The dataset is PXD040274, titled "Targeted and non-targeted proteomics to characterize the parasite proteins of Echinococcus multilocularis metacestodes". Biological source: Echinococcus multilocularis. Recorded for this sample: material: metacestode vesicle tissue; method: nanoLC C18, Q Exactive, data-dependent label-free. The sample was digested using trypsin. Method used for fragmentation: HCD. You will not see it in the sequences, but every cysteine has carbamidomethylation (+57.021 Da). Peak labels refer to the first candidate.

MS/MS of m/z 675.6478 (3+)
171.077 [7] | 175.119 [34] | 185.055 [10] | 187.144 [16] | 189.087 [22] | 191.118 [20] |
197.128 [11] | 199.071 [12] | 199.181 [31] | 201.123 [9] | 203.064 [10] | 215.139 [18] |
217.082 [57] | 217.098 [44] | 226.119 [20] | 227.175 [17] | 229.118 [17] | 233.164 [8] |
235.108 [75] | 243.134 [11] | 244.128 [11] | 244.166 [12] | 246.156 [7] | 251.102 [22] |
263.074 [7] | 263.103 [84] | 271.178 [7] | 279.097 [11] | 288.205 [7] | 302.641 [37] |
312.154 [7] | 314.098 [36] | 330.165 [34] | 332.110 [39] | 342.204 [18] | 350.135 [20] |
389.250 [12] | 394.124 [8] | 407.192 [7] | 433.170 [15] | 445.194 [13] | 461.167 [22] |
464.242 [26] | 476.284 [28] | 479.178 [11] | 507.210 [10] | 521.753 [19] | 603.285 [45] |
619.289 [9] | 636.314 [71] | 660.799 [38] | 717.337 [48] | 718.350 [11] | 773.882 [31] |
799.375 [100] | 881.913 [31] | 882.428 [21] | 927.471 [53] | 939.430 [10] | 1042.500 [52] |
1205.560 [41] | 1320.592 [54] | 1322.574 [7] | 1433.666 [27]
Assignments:
175.12  y1
288.21  y2
389.25  y3
476.28  y4
636.31  y5
799.38  y6
927.47  y7
464.24  y7^2
1042.50  y8
521.75  y8^2
1205.56  y9
603.29  y9^2
1320.59  y10
660.80  y10^2
1433.67  y11
717.34  y11^2
773.88  y12^2
881.91  y14^2
939.43  y15^2
263.10  b2
350.14  b3
479.18  b4
271.18  y2-NH3
619.29  y5-NH3
461.17  b4-H2O
235.11  a2
171.08  ST-H2O internal
185.06  DS-H2O internal
187.14  TL-CO internal
189.09  ST internal
197.13  TL-H2O internal
199.07  SE-H2O internal
199.18  IL-CO internal
201.12  LD-CO internal
203.06  DS internal
215.14  TL internal
217.08  SE internal
227.18  IL internal
229.12  LD internal
243.13  EI internal
244.13  DK internal
251.10  DY-CO internal
279.10  DY internal
312.15  SEI-H2O internal
314.10  DSE-H2O internal
330.17  SEI internal
332.11  DSE internal
342.20  ILD internal
394.12  DYD internal
407.19  YDK internal
445.19  DSEI internal
507.21  LDYD internal
Sequence: FDSEILDYDKYCSTLR (99%)
Molecular formula: C89H133N21O31S | Theoretical neutral mass: 2023.9197 Da | Error: +0.9 ppm | Bonds covered: 15 of 15 | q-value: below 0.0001 | Protein match: Aconitate hydratase, mitochondrial (EmuJ_000158800, A0A087VZY6) | Residues: 34-49 | Order not shown by the fragments: none